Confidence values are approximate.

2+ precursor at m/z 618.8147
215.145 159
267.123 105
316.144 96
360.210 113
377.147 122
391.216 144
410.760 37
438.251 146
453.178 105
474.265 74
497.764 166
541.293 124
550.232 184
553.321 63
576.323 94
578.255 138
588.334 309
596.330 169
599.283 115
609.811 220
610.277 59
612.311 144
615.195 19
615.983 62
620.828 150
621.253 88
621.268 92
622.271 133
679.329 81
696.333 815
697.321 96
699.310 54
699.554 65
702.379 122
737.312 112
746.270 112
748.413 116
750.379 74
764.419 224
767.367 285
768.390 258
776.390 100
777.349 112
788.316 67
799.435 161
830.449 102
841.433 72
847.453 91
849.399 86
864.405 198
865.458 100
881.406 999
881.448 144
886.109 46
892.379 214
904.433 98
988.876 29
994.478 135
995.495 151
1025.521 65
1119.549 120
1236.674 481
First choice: ELLNAPHEDAK
Confidence: 0.99
Mass error: +0.2 ppm
Intensity explained: 30%
Bonds covered: 5 of 10
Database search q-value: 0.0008
Source protein: Protein transport protein SEC23 (SEC23, A0A0Y9VLX5)
Order taken from the database: E1-L2, H7-K11
Peak labels:
215.145 159 unknown
267.123 105 unknown
316.144 96 y3-NH3
360.210 113 unknown
377.147 122 unknown
391.216 144 unknown
410.760 37 unknown
438.251 146 unknown
453.178 105 unknown
474.265 74 unknown
497.764 166 unknown
541.293 124 b5
550.232 184 unknown
553.321 63 unknown
576.323 94 unknown
578.255 138 unknown
588.334 309 unknown
596.330 169 unknown
599.283 115 y5
609.811 220 prec-H2O²⁺
610.277 59 unknown
612.311 144 unknown
615.195 19 unknown
615.983 62 unknown
620.828 150 unknown
621.253 88 unknown
621.268 92 unknown
622.271 133 unknown
679.329 81 unknown
696.333 815 y6
697.321 96 unknown
699.310 54 unknown
699.554 65 unknown
702.379 122 unknown
737.312 112 unknown
746.270 112 unknown
748.413 116 unknown
750.379 74 unknown
764.419 224 unknown
767.367 285 y7
768.390 258 unknown
776.390 100 unknown
777.349 112 unknown
788.316 67 unknown
799.435 161 unknown
830.449 102 unknown
841.433 72 unknown
847.453 91 unknown
849.399 86 unknown
864.405 198 unknown
865.458 100 unknown
881.406 999 y8
881.448 144 unknown
886.109 46 unknown
892.379 214 unknown
904.433 98 unknown
988.876 29 unknown
994.478 135 y9
995.495 151 unknown
1025.521 65 unknown
1119.549 120 unknown
1236.674 481 unknown

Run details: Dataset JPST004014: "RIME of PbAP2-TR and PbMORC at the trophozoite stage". This one is from Plasmodium berghei. The sample: material: parasites from infected mouse whole blood; time: 12 h post infection (trophozoite stage); extract: anti-GFP chromatin immunoprecipitation (RIME). Peptides were produced with trypsin as the protease.